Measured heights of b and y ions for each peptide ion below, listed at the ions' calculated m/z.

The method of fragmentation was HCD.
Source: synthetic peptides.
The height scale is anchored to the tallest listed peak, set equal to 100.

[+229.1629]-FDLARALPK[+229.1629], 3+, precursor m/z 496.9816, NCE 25
237.168 12 y2(2+)
376.276 6 y1
377.239 2 b1
407.279 1 y5(2+)
416.748 24 b5(2+)
442.798 2 y6(2+)
452.266 7 b6(2+)
473.328 49 y2
492.266 52 b2
499.340 100 y7(2+)
508.808 11 b7(2+)
556.853 5 y8(2+)
605.350 6 b3
657.450 10 y4
676.387 4 b4

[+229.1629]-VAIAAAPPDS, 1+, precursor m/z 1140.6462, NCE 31
318.130 8 y3
329.239 13 b1
400.276 26 b2
415.182 49 y4
486.219 2 y5
513.360 35 b3
584.397 52 b4
655.434 100 b5
726.471 99 b6
823.524 2 b7

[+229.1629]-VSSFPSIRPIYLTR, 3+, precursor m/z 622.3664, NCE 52
175.119 100 y1
276.167 13 y2
329.239 55 b1
389.251 9 y3
416.271 55 b2
503.303 81 b3
552.314 15 y4
600.851 2 b9(2+)
650.371 41 b4
665.398 5 y5
725.414 3 y12(2+)
747.424 3 b5
762.451 22 y6
834.456 7 b6

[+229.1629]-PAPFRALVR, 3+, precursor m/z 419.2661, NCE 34
175.119 100 y1
194.139 3 y3(2+)
274.187 8 y2
381.243 11 y6(2+)
387.271 13 y3
398.260 81 b2
399.745 17 b5(2+)
429.769 9 y7(2+)
435.263 11 b6(2+)
458.309 40 y4
465.288 6 y8(2+)
491.805 39 b7(2+)
541.340 37 b8(2+)
642.381 9 b4

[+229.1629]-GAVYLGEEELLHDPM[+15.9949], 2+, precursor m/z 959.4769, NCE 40
166.053 23 y1
263.106 76 y2
287.192 14 b1
358.229 46 b2
378.133 8 y3
457.297 80 b3
515.192 4 y4
620.361 100 b4
733.445 64 b5
790.466 39 b6
919.509 42 b7
1048.551 35 b8
1177.594 51 b9
1290.678 13 b10
1403.762 2 b11

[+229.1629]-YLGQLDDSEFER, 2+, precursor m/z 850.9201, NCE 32
175.119 49 y1
304.162 5 y2
393.234 66 b1
451.230 28 y3
506.318 37 b2
563.339 15 b3
580.273 3 y4
667.305 100 y5
691.398 31 b4
782.332 55 y6
804.482 16 b5
897.358 11 y7
919.509 42 b6
1010.443 11 y8
1034.536 57 b7
1121.568 9 b8
1138.501 6 y9
1195.523 38 y10
1250.610 26 b9
1308.607 35 y11
1397.679 6 b10
1526.721 15 b11

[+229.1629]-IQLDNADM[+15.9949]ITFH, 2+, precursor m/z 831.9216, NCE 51
156.077 100 y1
303.145 10 y2
343.254 40 b1
404.193 1 y3
471.313 54 b2
584.397 12 b3
699.424 31 b4
813.467 13 b5
884.504 3 b6
999.531 13 b7

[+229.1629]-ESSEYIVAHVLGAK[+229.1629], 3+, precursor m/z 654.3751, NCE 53
359.213 16 b1
376.276 15 y1
446.245 11 b2
447.313 6 y2
504.334 21 y3
533.277 19 b3
617.418 19 y4
662.319 100 b4
716.487 4 y5
825.383 68 b5
938.467 19 b6
1037.535 4 b7
1108.572 1 b8

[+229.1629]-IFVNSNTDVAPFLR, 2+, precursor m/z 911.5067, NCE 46
175.119 72 y1
288.203 9 y2
343.254 100 b1
435.271 3 y3
490.323 79 b2
532.324 29 y4
589.391 32 b3
603.361 15 y5
702.430 59 y6
703.434 37 b4
790.466 9 b5
817.457 5 y7
904.509 5 b6
918.504 2 y8
1005.557 2 b7
1032.547 2 y9
1119.579 3 y10
1120.584 17 b8
1219.652 1 b9
1233.622 3 y11
1332.691 1 y12
1479.759 2 y13

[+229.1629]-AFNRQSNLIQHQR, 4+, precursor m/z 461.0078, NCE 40
175.119 30 y1
220.622 6 y3(2+)
301.207 10 b1
303.178 16 y2
359.714 10 b4(2+)
423.743 6 b5(2+)
440.236 26 y3
448.276 6 b2
467.259 13 b6(2+)
524.280 100 b7(2+)
562.319 4 b3
568.295 29 y4
580.822 13 b8(2+)
637.364 2 b9(2+)
681.379 6 y5
701.394 5 b10(2+)
718.420 2 b4
933.510 1 b6
1047.553 6 b7

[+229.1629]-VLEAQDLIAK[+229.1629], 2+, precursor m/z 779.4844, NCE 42
329.239 100 b1
376.276 53 y1
442.323 46 b2
447.313 63 y2
560.397 23 y3
571.365 64 b3
642.402 20 b4
673.481 23 y4
770.461 11 b5
788.508 11 y5
885.488 57 b6
916.567 5 y6
987.604 7 y7
998.572 18 b7
1111.656 6 b8
1116.646 3 y8
1182.693 2 b9
1229.730 4 y9